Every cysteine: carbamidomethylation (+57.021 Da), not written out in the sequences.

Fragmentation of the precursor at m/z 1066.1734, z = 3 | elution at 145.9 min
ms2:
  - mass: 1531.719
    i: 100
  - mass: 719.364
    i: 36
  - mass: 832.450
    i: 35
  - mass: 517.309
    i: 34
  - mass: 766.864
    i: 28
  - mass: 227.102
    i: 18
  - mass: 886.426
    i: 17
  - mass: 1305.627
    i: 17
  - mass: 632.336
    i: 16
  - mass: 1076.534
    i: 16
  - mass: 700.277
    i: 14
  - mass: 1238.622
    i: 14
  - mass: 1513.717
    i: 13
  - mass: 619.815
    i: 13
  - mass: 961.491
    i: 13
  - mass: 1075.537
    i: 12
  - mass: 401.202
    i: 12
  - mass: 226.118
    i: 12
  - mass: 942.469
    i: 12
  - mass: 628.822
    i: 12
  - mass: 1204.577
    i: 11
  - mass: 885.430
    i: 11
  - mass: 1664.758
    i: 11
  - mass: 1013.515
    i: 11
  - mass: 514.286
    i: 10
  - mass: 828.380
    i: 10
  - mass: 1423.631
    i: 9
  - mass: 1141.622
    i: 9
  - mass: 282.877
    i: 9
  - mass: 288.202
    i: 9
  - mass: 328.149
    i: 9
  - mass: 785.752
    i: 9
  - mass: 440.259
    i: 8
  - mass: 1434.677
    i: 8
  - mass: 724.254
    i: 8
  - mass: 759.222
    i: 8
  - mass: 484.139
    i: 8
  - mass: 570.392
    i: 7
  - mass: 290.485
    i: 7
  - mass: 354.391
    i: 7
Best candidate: VTEAIEEGIAAATMFMPETENELSDTQLR
ID confidence: 0.99
Elemental formula: C135H218N34O51S2; Share of listed intensity explained: 67%; Backbone bonds with an ion: 15 of 28; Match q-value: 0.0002; From protein: 5'-nucleotidase, cytosolic IB b (LOC115574610, A0A671Y2P5); Protein positions: 208-236; Order not fixed by the main ion series: V1-A4, E6-I9, A11-M16, T26-Q27, L28-R29
Annotation: 227.10: int. PE; 288.20: y2; 328.15: int. PET; 401.20: b4; 514.29: b5; 517.31: y4; 632.34: y5; 700.28: int. PETENE; 719.36: y6; 832.45: y7; 942.47: b9; 961.49: y8; 1013.52: b10; 1075.54: y9; 1076.53: y9 isotope; 1204.58: y10; 1238.62: b13-H2O; 1305.63: y11; 1434.68: y12; 1513.72: y13-H2O; 1531.72: y13

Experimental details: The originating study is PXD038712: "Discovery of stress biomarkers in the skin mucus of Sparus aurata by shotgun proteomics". Material from Sparus aurata was analysed. Experimental condition: material: skin mucus; treatment: hypoxia. Digestion was done with trypsin. Spectra were acquired on Q Exactive.